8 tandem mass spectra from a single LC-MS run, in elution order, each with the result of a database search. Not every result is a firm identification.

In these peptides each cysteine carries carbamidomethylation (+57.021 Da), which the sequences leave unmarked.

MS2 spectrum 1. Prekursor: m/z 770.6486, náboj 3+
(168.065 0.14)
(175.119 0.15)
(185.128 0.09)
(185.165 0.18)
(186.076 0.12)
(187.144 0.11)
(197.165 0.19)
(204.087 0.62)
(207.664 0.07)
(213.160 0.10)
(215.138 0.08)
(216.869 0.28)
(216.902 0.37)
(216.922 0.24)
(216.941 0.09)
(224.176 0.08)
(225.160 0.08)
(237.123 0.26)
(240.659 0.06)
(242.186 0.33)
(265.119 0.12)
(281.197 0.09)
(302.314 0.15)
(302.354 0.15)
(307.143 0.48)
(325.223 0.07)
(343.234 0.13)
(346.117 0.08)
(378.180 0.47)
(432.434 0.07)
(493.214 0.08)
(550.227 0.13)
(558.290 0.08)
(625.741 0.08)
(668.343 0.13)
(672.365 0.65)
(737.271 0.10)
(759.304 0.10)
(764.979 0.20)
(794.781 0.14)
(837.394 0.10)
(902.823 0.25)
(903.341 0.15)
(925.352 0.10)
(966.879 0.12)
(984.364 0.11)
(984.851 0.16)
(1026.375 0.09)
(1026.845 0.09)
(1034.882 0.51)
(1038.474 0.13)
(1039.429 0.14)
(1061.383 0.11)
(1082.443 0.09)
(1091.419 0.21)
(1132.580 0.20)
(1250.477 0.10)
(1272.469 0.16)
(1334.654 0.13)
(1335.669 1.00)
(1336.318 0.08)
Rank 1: none found

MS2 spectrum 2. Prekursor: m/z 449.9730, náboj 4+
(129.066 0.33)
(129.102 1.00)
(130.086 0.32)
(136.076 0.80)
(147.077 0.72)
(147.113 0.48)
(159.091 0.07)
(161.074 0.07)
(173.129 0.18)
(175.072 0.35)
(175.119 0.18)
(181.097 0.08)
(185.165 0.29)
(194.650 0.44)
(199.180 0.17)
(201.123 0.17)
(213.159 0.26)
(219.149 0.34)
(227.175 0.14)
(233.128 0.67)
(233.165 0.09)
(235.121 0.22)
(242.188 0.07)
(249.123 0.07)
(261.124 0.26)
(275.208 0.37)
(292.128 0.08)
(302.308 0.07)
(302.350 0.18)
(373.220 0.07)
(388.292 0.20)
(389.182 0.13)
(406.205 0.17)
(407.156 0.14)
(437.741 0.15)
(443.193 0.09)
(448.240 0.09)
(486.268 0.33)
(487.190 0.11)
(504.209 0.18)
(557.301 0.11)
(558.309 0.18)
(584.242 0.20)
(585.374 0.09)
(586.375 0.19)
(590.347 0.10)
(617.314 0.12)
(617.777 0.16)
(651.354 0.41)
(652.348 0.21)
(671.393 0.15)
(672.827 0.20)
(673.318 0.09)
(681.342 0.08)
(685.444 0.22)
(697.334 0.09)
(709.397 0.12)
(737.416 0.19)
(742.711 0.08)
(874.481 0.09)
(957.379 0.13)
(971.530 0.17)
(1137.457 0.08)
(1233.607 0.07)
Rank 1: SSPYQDFPHFSDIKK via the M+1 peak - moderate, 65%; else SSPYQN[+0.9840]FPHFSDIKK via the M+1 peak - very weak, 25%
Annotated peaks (first sequence):
(129.066 0.33) = ?
(129.102 1.00) = y_1-18
(130.086 0.32) = y_1-17
(136.076 0.80) = immonium Y
(147.077 0.72) = a_2
(147.113 0.48) = y_1
(159.091 0.07) = ?
(161.074 0.07) = ?
(173.129 0.18) = ?
(175.072 0.35) = b_2
(175.119 0.18) = ?
(181.097 0.08) = ?
(185.165 0.29) = ?
(194.650 0.44) = y_3^2
(199.180 0.17) = ?
(201.123 0.17) = ?
(213.159 0.26) = ?
(219.149 0.34) = ?
(227.175 0.14) = ?
(233.128 0.67) = ?
(233.165 0.09) = ?
(235.121 0.22) = ?
(242.188 0.07) = ?
(249.123 0.07) = ?
(261.124 0.26) = ?
(275.208 0.37) = y_2
(292.128 0.08) = ?
(302.308 0.07) = ?
(302.350 0.18) = ?
(373.220 0.07) = ?
(388.292 0.20) = y_3
(389.182 0.13) = internal-PYQ
(406.205 0.17) = y_13^4
(407.156 0.14) = internal-YQD
(437.741 0.15) = y_7^2
(443.193 0.09) = ?
(448.240 0.09) = ?
(486.268 0.33) = y_8^2
(487.190 0.11) = internal-HFSD
(504.209 0.18) = internal-PYQD
(557.301 0.11) = ?
(558.309 0.18) = ?
(584.242 0.20) = internal-PHFSD
(585.374 0.09) = ?
(586.375 0.19) = ?
(590.347 0.10) = y_5
(617.314 0.12) = y_10^2
(617.777 0.16) = ?
(651.354 0.41) = ?
(652.348 0.21) = ?
(671.393 0.15) = ?
(672.827 0.20) = y_11-17^2
(673.318 0.09) = ?
(681.342 0.08) = y_11^2
(685.444 0.22) = ?
(697.334 0.09) = internal-PHFSDI
(709.397 0.12) = ?
(737.416 0.19) = y_6
(742.711 0.08) = ?
(874.481 0.09) = y_7
(957.379 0.13) = ?
(971.530 0.17) = y_8
(1137.457 0.08) = ?
(1233.607 0.07) = y_10

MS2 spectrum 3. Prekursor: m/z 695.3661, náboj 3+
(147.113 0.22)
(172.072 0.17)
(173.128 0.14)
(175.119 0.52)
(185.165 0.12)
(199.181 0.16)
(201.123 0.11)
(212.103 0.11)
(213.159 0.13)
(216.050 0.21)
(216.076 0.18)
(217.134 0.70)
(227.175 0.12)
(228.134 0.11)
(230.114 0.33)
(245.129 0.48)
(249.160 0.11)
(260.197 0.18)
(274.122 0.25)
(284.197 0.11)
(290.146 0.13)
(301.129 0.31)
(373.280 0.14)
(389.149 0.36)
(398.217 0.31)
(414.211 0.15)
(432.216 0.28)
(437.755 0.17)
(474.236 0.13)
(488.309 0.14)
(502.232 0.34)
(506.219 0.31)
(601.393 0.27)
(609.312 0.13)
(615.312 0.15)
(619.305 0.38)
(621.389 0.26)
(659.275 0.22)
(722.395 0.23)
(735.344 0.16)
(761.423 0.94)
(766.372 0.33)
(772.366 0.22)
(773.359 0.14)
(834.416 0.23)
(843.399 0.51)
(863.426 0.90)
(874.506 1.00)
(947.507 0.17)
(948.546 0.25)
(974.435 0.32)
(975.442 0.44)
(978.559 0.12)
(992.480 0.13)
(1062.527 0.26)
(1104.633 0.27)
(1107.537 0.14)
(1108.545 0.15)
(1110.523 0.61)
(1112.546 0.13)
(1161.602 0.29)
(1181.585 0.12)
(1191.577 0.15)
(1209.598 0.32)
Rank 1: IFHPNISEDGVICLDILK via the M+1 peak - very strong, 99%
Annotated peaks:
(147.113 0.22) = y_1
(172.072 0.17) = ?
(173.128 0.14) = ?
(175.119 0.52) = ?
(185.165 0.12) = ?
(199.181 0.16) = ?
(201.123 0.11) = ?
(212.103 0.11) = ?
(213.159 0.13) = ?
(216.050 0.21) = ?
(216.076 0.18) = ?
(217.134 0.70) = ?
(227.175 0.12) = ?
(228.134 0.11) = ?
(230.114 0.33) = ?
(245.129 0.48) = ?
(249.160 0.11) = ?
(260.197 0.18) = y_2
(274.122 0.25) = ?
(284.197 0.11) = ?
(290.146 0.13) = ?
(301.129 0.31) = ?
(373.280 0.14) = y_3
(389.149 0.36) = internal-CLD
(398.217 0.31) = b_3
(414.211 0.15) = ?
(432.216 0.28) = ?
(437.755 0.17) = y_7^2
(474.236 0.13) = ?
(488.309 0.14) = y_4
(502.232 0.34) = internal-ICLD
(506.219 0.31) = ?
(601.393 0.27) = y_5
(609.312 0.13) = b_5
(615.312 0.15) = ?
(619.305 0.38) = ?
(621.389 0.26) = ?
(659.275 0.22) = ?
(722.395 0.23) = b_6
(735.344 0.16) = ?
(761.423 0.94) = y_6
(766.372 0.33) = ?
(772.366 0.22) = ?
(773.359 0.14) = ?
(834.416 0.23) = ?
(843.399 0.51) = ?
(863.426 0.90) = ?
(874.506 1.00) = y_7
(947.507 0.17) = ?
(948.546 0.25) = ?
(974.435 0.32) = ?
(975.442 0.44) = ?
(978.559 0.12) = ?
(992.480 0.13) = ?
(1062.527 0.26) = ?
(1104.633 0.27) = ?
(1107.537 0.14) = ?
(1108.545 0.15) = ?
(1110.523 0.61) = b_10
(1112.546 0.13) = ?
(1161.602 0.29) = ?
(1181.585 0.12) = ?
(1191.577 0.15) = b_11-18
(1209.598 0.32) = b_11

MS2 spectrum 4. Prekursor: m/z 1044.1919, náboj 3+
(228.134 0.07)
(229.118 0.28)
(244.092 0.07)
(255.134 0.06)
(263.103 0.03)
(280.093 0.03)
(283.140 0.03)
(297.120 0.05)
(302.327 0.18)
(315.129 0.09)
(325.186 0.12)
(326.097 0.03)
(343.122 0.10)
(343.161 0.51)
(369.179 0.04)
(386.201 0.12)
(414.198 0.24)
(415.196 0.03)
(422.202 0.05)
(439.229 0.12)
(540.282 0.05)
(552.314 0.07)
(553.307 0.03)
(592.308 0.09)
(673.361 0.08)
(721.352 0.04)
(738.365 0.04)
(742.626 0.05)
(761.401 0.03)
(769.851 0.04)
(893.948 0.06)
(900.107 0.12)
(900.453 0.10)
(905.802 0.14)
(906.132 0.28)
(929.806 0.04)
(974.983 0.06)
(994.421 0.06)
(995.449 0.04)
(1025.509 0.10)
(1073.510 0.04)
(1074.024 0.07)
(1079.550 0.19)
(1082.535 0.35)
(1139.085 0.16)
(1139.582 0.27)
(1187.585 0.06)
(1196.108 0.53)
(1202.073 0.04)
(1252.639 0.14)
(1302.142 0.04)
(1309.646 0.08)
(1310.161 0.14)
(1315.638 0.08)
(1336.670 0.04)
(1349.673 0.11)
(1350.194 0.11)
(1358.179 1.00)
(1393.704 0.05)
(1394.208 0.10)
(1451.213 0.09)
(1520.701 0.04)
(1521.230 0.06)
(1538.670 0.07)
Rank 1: VENAPNININTYTYLLTDYSRPSNLSR via the M+2 peak - very strong, 98%
Annotated peaks:
(228.134 0.07) = internal-NI
(229.118 0.28) = b_2
(244.092 0.07) = internal-EN
(255.134 0.06) = ?
(263.103 0.03) = ?
(280.093 0.03) = ?
(283.140 0.03) = internal-NAP
(297.120 0.05) = internal-ENA-18
(302.327 0.18) = ?
(315.129 0.09) = internal-ENA
(325.186 0.12) = internal-PNI
(326.097 0.03) = ?
(343.122 0.10) = ?
(343.161 0.51) = b_3
(369.179 0.04) = ?
(386.201 0.12) = a_4
(414.198 0.24) = b_4
(415.196 0.03) = ?
(422.202 0.05) = ?
(439.229 0.12) = internal-PNIN
(540.282 0.05) = y_9^2
(552.314 0.07) = internal-PNINI
(553.307 0.03) = ?
(592.308 0.09) = ?
(673.361 0.08) = y_6
(721.352 0.04) = b_7-17
(738.365 0.04) = b_7
(742.626 0.05) = ?
(761.401 0.03) = y_13^2
(769.851 0.04) = ?
(893.948 0.06) = ?
(900.107 0.12) = ?
(900.453 0.10) = ?
(905.802 0.14) = ?
(906.132 0.28) = ?
(929.806 0.04) = ?
(974.983 0.06) = y_16^2
(994.421 0.06) = ?
(995.449 0.04) = ?
(1025.509 0.10) = y_17^2
(1073.510 0.04) = ?
(1074.024 0.07) = y_18-17^2
(1079.550 0.19) = b_10
(1082.535 0.35) = y_18^2
(1139.085 0.16) = y_19^2
(1139.582 0.27) = y_19^2 13C
(1187.585 0.06) = y_20-17^2
(1196.108 0.53) = y_20^2
(1202.073 0.04) = ?
(1252.639 0.14) = y_21^2
(1302.142 0.04) = ?
(1309.646 0.08) = y_22^2
(1310.161 0.14) = ?
(1315.638 0.08) = ?
(1336.670 0.04) = ?
(1349.673 0.11) = y_23-17^2
(1350.194 0.11) = ?
(1358.179 1.00) = y_23^2
(1393.704 0.05) = y_24^2
(1394.208 0.10) = y_24^2 13C
(1451.213 0.09) = ?
(1520.701 0.04) = ?
(1521.230 0.06) = ?
(1538.670 0.07) = ?

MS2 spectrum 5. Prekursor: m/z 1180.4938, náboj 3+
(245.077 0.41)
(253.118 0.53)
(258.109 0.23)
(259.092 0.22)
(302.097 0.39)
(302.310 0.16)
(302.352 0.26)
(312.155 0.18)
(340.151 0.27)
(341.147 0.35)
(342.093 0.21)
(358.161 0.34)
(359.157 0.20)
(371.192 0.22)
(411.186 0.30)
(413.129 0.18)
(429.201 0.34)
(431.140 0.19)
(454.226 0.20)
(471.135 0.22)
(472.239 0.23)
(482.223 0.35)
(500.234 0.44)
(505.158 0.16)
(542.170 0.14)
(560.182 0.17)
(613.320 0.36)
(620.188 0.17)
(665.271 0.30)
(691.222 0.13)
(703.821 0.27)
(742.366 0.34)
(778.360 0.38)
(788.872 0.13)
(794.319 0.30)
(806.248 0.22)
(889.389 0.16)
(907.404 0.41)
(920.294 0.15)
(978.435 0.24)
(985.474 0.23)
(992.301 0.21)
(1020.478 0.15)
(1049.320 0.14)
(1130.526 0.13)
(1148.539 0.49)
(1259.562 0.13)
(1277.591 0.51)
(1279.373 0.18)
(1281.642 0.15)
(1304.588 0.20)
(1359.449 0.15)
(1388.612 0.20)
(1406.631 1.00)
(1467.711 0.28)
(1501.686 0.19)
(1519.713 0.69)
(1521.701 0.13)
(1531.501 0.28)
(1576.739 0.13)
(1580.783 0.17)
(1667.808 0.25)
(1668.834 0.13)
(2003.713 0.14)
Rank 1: EDLAALEKDYEEIGAETLGDGEGEDM[+15.9949]EEDDAY via the M+2 peak - strong, 90%
Annotated peaks:
(245.077 0.41) = b_2
(253.118 0.53) = y_2
(258.109 0.23) = internal-GAE
(259.092 0.22) = internal-EE
(302.097 0.39) = internal-DGE
(302.310 0.16) = ?
(302.352 0.26) = ?
(312.155 0.18) = ?
(340.151 0.27) = b_3-18
(341.147 0.35) = ?
(342.093 0.21) = ?
(358.161 0.34) = b_3
(359.157 0.20) = internal-GAET
(371.192 0.22) = internal-DLAA
(411.186 0.30) = b_4-18
(413.129 0.18) = ?
(429.201 0.34) = b_4
(431.140 0.19) = internal-EGED
(454.226 0.20) = ?
(471.135 0.22) = ?
(472.239 0.23) = a_5
(482.223 0.35) = b_5-18
(500.234 0.44) = b_5
(505.158 0.16) = ?
(542.170 0.14) = ?
(560.182 0.17) = ?
(613.320 0.36) = b_6
(620.188 0.17) = ?
(665.271 0.30) = ?
(691.222 0.13) = ?
(703.821 0.27) = b_12^2
(742.366 0.34) = b_7
(778.360 0.38) = ?
(788.872 0.13) = b_14^2
(794.319 0.30) = ?
(806.248 0.22) = ?
(889.389 0.16) = ?
(907.404 0.41) = ?
(920.294 0.15) = ?
(978.435 0.24) = ?
(985.474 0.23) = b_9
(992.301 0.21) = ?
(1020.478 0.15) = ?
(1049.320 0.14) = ?
(1130.526 0.13) = b_10-18
(1148.539 0.49) = b_10
(1259.562 0.13) = ?
(1277.591 0.51) = b_11
(1279.373 0.18) = ?
(1281.642 0.15) = ?
(1304.588 0.20) = ?
(1359.449 0.15) = ?
(1388.612 0.20) = b_12-18
(1406.631 1.00) = b_12
(1467.711 0.28) = ?
(1501.686 0.19) = ?
(1519.713 0.69) = b_13
(1521.701 0.13) = ?
(1531.501 0.28) = ?
(1576.739 0.13) = b_14
(1580.783 0.17) = ?
(1667.808 0.25) = ?
(1668.834 0.13) = ?
(2003.713 0.14) = ?

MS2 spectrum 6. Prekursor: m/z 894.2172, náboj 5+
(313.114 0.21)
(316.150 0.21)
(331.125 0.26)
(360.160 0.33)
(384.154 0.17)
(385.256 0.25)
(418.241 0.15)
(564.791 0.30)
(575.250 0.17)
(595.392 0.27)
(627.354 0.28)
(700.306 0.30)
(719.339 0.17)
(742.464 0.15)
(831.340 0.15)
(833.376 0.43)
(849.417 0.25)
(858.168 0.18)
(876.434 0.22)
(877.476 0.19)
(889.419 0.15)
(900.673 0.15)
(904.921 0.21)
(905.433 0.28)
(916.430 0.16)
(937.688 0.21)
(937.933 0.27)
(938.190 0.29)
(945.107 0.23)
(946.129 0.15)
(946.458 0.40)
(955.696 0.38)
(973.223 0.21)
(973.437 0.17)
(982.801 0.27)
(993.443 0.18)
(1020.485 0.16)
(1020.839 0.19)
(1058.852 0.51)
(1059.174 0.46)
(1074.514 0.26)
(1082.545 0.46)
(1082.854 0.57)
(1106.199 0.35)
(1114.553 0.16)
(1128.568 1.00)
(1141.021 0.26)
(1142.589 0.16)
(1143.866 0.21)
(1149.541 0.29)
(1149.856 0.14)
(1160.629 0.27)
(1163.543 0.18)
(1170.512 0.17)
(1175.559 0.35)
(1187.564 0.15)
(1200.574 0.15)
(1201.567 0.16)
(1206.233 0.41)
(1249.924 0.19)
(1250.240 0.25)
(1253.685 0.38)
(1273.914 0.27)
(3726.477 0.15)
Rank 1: MLDNTAAMGDQAADLLSNIREHEQMSADFLTQLNEGDRDK via the M+3 peak - moderate, 80%; else MLDNTAAMGDQAADLLSN[+0.9840]IREHEQMSADFLTQLNEGDRDK via the M+2 peak - very weak, 5%
Annotated peaks (first sequence):
(313.114 0.21) = internal-DNT-18
(316.150 0.21) = ?
(331.125 0.26) = internal-DNT
(360.160 0.33) = b_3
(384.154 0.17) = ?
(385.256 0.25) = ?
(418.241 0.15) = y_3
(564.791 0.30) = ?
(575.250 0.17) = b_5
(595.392 0.27) = ?
(627.354 0.28) = ?
(700.306 0.30) = b_7-17
(719.339 0.17) = y_6
(742.464 0.15) = ?
(831.340 0.15) = b_8-17
(833.376 0.43) = y_7
(849.417 0.25) = ?
(858.168 0.18) = ?
(876.434 0.22) = ?
(877.476 0.19) = ?
(889.419 0.15) = ?
(900.673 0.15) = ?
(904.921 0.21) = ?
(905.433 0.28) = ?
(916.430 0.16) = ?
(937.688 0.21) = ?
(937.933 0.27) = ?
(938.190 0.29) = ?
(945.107 0.23) = y_24^3
(946.129 0.15) = ?
(946.458 0.40) = y_8
(955.696 0.38) = ?
(973.223 0.21) = ?
(973.437 0.17) = ?
(982.801 0.27) = y_25^3
(993.443 0.18) = ?
(1020.485 0.16) = y_26^3
(1020.839 0.19) = ?
(1058.852 0.51) = y_27^3
(1059.174 0.46) = ?
(1074.514 0.26) = y_9
(1082.545 0.46) = ?
(1082.854 0.57) = ?
(1106.199 0.35) = y_29^3
(1114.553 0.16) = ?
(1128.568 1.00) = ?
(1141.021 0.26) = ?
(1142.589 0.16) = ?
(1143.866 0.21) = ?
(1149.541 0.29) = ?
(1149.856 0.14) = ?
(1160.629 0.27) = ?
(1163.543 0.18) = ?
(1170.512 0.17) = ?
(1175.559 0.35) = y_10
(1187.564 0.15) = ?
(1200.574 0.15) = ?
(1201.567 0.16) = ?
(1206.233 0.41) = y_32^3
(1249.924 0.19) = y_33^3
(1250.240 0.25) = ?
(1253.685 0.38) = ?
(1273.914 0.27) = ?
(3726.477 0.15) = ?

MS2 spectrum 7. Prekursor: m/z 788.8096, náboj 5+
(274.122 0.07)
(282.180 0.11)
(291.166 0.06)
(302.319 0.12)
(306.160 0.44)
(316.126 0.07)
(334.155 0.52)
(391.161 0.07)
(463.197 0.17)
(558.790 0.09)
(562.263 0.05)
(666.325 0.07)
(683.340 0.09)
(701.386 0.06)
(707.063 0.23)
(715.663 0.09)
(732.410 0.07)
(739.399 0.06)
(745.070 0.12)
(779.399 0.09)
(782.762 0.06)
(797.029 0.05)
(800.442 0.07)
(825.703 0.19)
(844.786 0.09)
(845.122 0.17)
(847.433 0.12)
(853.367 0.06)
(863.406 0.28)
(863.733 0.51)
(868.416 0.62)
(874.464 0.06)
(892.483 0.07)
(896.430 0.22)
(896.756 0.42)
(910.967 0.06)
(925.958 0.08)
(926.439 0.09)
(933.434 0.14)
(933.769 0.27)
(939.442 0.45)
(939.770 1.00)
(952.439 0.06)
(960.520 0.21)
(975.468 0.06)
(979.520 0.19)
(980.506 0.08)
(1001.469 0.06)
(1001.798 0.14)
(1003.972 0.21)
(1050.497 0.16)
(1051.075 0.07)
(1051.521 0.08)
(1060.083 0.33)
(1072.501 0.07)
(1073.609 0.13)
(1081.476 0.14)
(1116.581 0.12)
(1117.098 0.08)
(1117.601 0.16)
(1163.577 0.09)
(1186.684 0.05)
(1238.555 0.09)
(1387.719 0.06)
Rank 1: VSLCFAKDELNEGELNPTAHIVIGTIHSLLNNFSGK via the M+2 peak - moderate, 80%; else VSLCFAKDELNEGELN[+0.9840]PTAHIVIGTIHSLLNNFSGK via the M+1 peak - very weak, 5%
Annotated peaks (first sequence):
(274.122 0.07) = ?
(282.180 0.11) = b_3-18
(291.166 0.06) = y_3
(302.319 0.12) = ?
(306.160 0.44) = ?
(316.126 0.07) = ?
(334.155 0.52) = ?
(391.161 0.07) = ?
(463.197 0.17) = ?
(558.790 0.09) = y_10^2
(562.263 0.05) = ?
(666.325 0.07) = y_6
(683.340 0.09) = ?
(701.386 0.06) = ?
(707.063 0.23) = y_20^3
(715.663 0.09) = ?
(732.410 0.07) = ?
(739.399 0.06) = ?
(745.070 0.12) = y_21^3
(779.399 0.09) = y_7
(782.762 0.06) = y_22^3
(797.029 0.05) = ?
(800.442 0.07) = y_15^2
(825.703 0.19) = ?
(844.786 0.09) = y_24^3
(845.122 0.17) = y_24^3 13C
(847.433 0.12) = ?
(853.367 0.06) = ?
(863.406 0.28) = ?
(863.733 0.51) = ?
(868.416 0.62) = ?
(874.464 0.06) = y_8-18
(892.483 0.07) = y_8
(896.430 0.22) = ?
(896.756 0.42) = ?
(910.967 0.06) = ?
(925.958 0.08) = ?
(926.439 0.09) = ?
(933.434 0.14) = ?
(933.769 0.27) = ?
(939.442 0.45) = ?
(939.770 1.00) = ?
(952.439 0.06) = ?
(960.520 0.21) = ?
(975.468 0.06) = ?
(979.520 0.19) = y_9
(980.506 0.08) = ?
(1001.469 0.06) = ?
(1001.798 0.14) = ?
(1003.972 0.21) = ?
(1050.497 0.16) = b_9
(1051.075 0.07) = y_20-18^2
(1051.521 0.08) = ?
(1060.083 0.33) = y_20^2
(1072.501 0.07) = ?
(1073.609 0.13) = ?
(1081.476 0.14) = ?
(1116.581 0.12) = y_10
(1117.098 0.08) = y_21^2
(1117.601 0.16) = y_21^2 13C
(1163.577 0.09) = b_10
(1186.684 0.05) = ?
(1238.555 0.09) = ?
(1387.719 0.06) = y_13

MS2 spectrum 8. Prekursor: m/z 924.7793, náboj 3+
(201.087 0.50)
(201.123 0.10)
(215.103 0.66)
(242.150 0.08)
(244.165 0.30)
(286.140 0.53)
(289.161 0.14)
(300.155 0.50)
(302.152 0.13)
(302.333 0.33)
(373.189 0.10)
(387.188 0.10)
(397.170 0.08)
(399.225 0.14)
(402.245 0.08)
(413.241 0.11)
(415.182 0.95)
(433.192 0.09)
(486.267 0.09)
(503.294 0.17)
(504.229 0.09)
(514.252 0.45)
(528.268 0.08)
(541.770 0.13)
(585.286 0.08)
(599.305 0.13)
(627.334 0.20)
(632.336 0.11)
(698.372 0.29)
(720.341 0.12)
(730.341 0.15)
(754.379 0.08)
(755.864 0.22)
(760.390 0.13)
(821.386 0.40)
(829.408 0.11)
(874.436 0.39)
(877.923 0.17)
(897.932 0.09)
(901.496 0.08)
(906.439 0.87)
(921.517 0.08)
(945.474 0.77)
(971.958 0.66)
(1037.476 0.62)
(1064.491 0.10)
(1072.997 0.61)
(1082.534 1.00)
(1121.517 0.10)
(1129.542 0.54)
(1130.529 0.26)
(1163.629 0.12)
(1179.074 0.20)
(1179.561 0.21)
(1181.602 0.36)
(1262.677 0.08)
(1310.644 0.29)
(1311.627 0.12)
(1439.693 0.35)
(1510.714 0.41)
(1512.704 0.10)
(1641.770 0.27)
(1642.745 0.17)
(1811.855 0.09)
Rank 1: DVAEVLAMMGLMAEEVHANQETINR via the M+1 peak - very strong, 99%
Annotated peaks:
(201.087 0.50) = internal-AE
(201.123 0.10) = ?
(215.103 0.66) = b_2
(242.150 0.08) = ?
(244.165 0.30) = ?
(286.140 0.53) = b_3
(289.161 0.14) = y_2
(300.155 0.50) = internal-VAE
(302.152 0.13) = internal-MGL
(302.333 0.33) = ?
(373.189 0.10) = internal-GLMA
(387.188 0.10) = a_4
(397.170 0.08) = b_4-18
(399.225 0.14) = internal-VAEV
(402.245 0.08) = y_3
(413.241 0.11) = internal-AEVL
(415.182 0.95) = b_4
(433.192 0.09) = internal-MMGL
(486.267 0.09) = y_4-17
(503.294 0.17) = y_4
(504.229 0.09) = ?
(514.252 0.45) = b_5
(528.268 0.08) = ?
(541.770 0.13) = y_9^2
(585.286 0.08) = ?
(599.305 0.13) = ?
(627.334 0.20) = b_6
(632.336 0.11) = y_5
(698.372 0.29) = b_7
(720.341 0.12) = y_12^2
(730.341 0.15) = ?
(754.379 0.08) = ?
(755.864 0.22) = y_13^2
(760.390 0.13) = y_6
(821.386 0.40) = y_14^2
(829.408 0.11) = b_8
(874.436 0.39) = y_7
(877.923 0.17) = y_15^2
(897.932 0.09) = y_16-17^2
(901.496 0.08) = ?
(906.439 0.87) = y_16^2
(921.517 0.08) = ?
(945.474 0.77) = y_8
(971.958 0.66) = y_17^2
(1037.476 0.62) = y_18^2
(1064.491 0.10) = y_19-17^2
(1072.997 0.61) = y_19^2
(1082.534 1.00) = y_9
(1121.517 0.10) = ?
(1129.542 0.54) = y_20^2
(1130.529 0.26) = ?
(1163.629 0.12) = ?
(1179.074 0.20) = y_21^2
(1179.561 0.21) = ?
(1181.602 0.36) = y_10
(1262.677 0.08) = ?
(1310.644 0.29) = y_11
(1311.627 0.12) = ?
(1439.693 0.35) = y_12
(1510.714 0.41) = y_13
(1512.704 0.10) = ?
(1641.770 0.27) = y_14
(1642.745 0.17) = ?
(1811.855 0.09) = y_16

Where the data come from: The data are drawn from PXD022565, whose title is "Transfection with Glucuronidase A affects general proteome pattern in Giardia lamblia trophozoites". Source species: Giardia duodenalis assemblage B. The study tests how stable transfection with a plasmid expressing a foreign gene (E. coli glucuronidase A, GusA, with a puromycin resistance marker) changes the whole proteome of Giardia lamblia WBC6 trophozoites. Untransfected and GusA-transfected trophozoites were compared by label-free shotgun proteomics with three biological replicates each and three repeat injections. Sample details: strain: WBC6; material: trophozoites; genotype: wild type (untransfected); medium: modified TYI-S-33. The sample was digested using trypsin. Measured on Q Exactive HF (HCD).